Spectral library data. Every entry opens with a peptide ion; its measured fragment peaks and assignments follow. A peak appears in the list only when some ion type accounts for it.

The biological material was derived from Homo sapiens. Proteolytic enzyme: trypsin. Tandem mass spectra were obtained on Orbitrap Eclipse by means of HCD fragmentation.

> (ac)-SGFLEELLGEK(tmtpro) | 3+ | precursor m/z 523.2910
-----
120.081 = 631 (imm(F)),
159.076 = 105 (a_2),
169.060 = 69 (b_2-H2O),
187.071 = 100 (b_2),
215.139 = 116 (internal LE-CO),
243.134 = 268 (internal LE),
259.092 = 175 (internal EE),
305.214 = 232 (whole tag),
306.145 = 130 (a_3),
316.130 = 86 (b_3-H2O),
334.140 = 436 (b_3),
354.166 = 78 (internal LEE-H2O),
372.176 = 254 (internal LEE),
447.224 = 189 (b_4),
451.320 = 999 (y_1),
562.351 = 107 (y_2-H2O),
576.266 = 73 (b_5),
580.363 = 243 (y_2),
637.384 = 633 (y_3),
750.469 = 125 (y_4)
-----
P(correct): 99%

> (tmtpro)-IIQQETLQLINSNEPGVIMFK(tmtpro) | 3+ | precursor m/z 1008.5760
-----
120.081 = 295 (imm(F)),
155.081 = 513 (internal PG),
227.102 = 165 (internal EP),
242.150 = 164 (internal IQ),
254.150 = 422 (internal PGV),
305.214 = 331 (whole tag),
341.146 = 153 (internal NEP),
367.234 = 152 (internal PGVI),
390.303 = 196 (a_1),
418.299 = 999 (b_1),
451.320 = 567 (y_1),
531.383 = 713 (b_2),
598.389 = 448 (y_2),
659.442 = 797 (b_3),
729.429 = 470 (y_3),
787.500 = 185 (b_4),
842.513 = 184 (y_4),
916.542 = 337 (b_5),
999.578 = 211 (b_6-H2O),
1017.591 = 295 (b_6),
1095.653 = 179 (y_7),
1130.676 = 188 (b_7),
1258.734 = 175 (b_8)
-----
P(correct): 99%

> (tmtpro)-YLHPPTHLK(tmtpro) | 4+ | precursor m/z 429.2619
-----
110.071 = 884 (imm(H)),
136.075 = 66 (imm(Y)),
223.154 = 44 (internal LH-CO),
239.113 = 55 (internal TH),
251.149 = 70 (internal LH),
278.149 = 68 (internal PPT-H2O),
296.159 = 96 (internal PPT),
305.213 = 244 (whole tag),
336.165 = 51 (internal PTH),
351.234 = 213 (y_3 2+),
359.712 = 158 (b_3 2+),
401.757 = 44 (y_4 2+),
433.218 = 121 (internal HPPT),
440.281 = 224 (a_1),
450.284 = 151 (y_5 2+),
451.318 = 741 (y_1),
468.276 = 999 (b_1),
498.283 = 53 (b_6-H2O 2+),
498.810 = 290 (y_6 2+),
507.288 = 52 (b_6 2+),
546.301 = 43 (internal PPTHL),
553.365 = 143 (a_2),
564.402 = 337 (y_2),
581.359 = 710 (b_2),
690.422 = 117 (a_3),
701.460 = 60 (y_3),
718.417 = 242 (b_3)
-----
P(correct): 99%

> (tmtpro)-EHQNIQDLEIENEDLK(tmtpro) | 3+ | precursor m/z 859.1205
-----
215.138 = 63 (internal LE-CO),
243.133 = 55 (internal LE),
244.092 = 92 (internal QD),
286.160 = 62 (b_2 2+),
305.213 = 74 (whole tag),
350.189 = 250 (b_3 2+),
357.175 = 62 (internal IQD),
398.205 = 47 (b_4-H2O 2+),
407.210 = 908 (b_4 2+),
434.255 = 162 (b_1),
451.318 = 369 (y_1),
463.752 = 391 (b_5 2+),
527.781 = 188 (b_6 2+),
543.319 = 50 (a_2),
564.401 = 304 (y_2),
571.313 = 279 (b_2),
576.782 = 246 (b_7-NH3 2+),
585.294 = 999 (b_7 2+),
641.836 = 181 (b_8 2+),
679.428 = 191 (y_3),
697.844 = 66 (b_9-NH3 2+),
699.371 = 157 (b_3),
706.357 = 219 (b_9 2+),
790.459 = 56 (y_4-H2O),
808.469 = 77 (y_4),
813.413 = 200 (b_4),
898.502 = 51 (a_5),
922.511 = 183 (y_5),
926.496 = 157 (b_5),
1051.553 = 142 (y_6),
1164.638 = 78 (y_7),
1169.579 = 60 (b_7)
-----
P(correct): 99%